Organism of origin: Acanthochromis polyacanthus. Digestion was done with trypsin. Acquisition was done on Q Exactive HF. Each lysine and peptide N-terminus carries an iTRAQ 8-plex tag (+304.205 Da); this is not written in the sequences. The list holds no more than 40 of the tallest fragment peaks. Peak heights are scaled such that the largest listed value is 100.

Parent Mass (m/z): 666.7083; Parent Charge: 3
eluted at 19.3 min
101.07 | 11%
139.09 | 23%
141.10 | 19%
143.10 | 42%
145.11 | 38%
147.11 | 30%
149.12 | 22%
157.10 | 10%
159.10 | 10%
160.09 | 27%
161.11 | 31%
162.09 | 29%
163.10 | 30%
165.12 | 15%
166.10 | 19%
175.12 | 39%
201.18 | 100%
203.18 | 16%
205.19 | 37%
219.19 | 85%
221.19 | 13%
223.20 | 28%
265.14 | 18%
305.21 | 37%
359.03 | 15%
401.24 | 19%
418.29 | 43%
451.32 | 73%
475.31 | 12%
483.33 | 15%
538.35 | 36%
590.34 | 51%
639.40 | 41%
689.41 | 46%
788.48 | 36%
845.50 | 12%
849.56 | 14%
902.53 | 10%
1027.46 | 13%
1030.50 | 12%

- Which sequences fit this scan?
  1. IGDVVGGSNQQTSK	0.99

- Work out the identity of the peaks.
  451.32 [y(1)], 538.35 [y(2)], 639.40 [y(3)], 418.29 [b(1)], 475.31 [b(2)], 590.34 [b(3)], 689.41 [b(4)], 788.48 [b(5)], 845.50 [b(6)], 902.53 [b(7)], 101.07 [imm Q], 305.21 [tag ion]

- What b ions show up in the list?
  b1, b2, b3, b4, b5, b6 and b7.

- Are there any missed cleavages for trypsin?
  None were missed.